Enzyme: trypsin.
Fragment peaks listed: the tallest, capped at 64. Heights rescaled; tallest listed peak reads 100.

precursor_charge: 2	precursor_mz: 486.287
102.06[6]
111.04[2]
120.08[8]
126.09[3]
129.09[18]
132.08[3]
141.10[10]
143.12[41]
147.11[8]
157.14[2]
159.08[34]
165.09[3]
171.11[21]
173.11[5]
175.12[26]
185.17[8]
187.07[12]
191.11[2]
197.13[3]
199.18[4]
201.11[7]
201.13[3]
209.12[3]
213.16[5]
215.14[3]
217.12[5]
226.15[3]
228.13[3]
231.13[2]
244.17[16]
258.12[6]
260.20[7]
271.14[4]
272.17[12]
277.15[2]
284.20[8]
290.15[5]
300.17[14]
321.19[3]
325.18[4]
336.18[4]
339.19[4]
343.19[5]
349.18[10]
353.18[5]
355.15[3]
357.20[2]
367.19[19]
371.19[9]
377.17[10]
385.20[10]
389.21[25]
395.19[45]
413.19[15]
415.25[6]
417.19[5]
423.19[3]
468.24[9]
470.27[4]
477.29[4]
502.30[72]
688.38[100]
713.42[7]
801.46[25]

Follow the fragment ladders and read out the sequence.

A precursor at m/z 486.287 with charge 2+ means a neutral mass of 970.559 Da.

y series, C-terminal residue first, counted from water plus a proton (19.018):
y1 175.12: +156.10 = R
y2 290.15: +115.03 = D
y3 389.21: +99.06 = V
y4 502.30: +113.09 = L/I
y5 688.38: +186.08 = W
y6 801.46: +113.08 = L/I
From the last y ion up to MH+: 170.11 = a gap (could be A + V, or G + L/I, in either order)

Here is the b series, read from the N-terminus and starting from a proton (1.007):
b2 171.11: +170.10 = a gap (could be A + V, or G + L/I, in either order)
b3 284.20: +113.09 = L/I
b4 470.27: +186.07 = W

Together the steps give [170.10 Da]LWLVDR, with each open stretch written as its mass. Leu and Ile weigh the same, so both are written L.

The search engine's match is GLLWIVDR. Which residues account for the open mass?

170.10 = GL (calculated 170.106)
Total: 970.560 Da calculated, 970.559 Da from the precursor.

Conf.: very high, 99%
Assigned peaks:
y5 688.38
y4 502.30
a2 143.12
y1 175.12
y6 801.46
y3 389.21
b2 171.11
int. LW 300.17
int. LW-CO 272.17
int. IV-CO 185.17
b3 284.20
int. IV 213.16
y2 290.15
b4 470.27
y5-NH3^2 336.18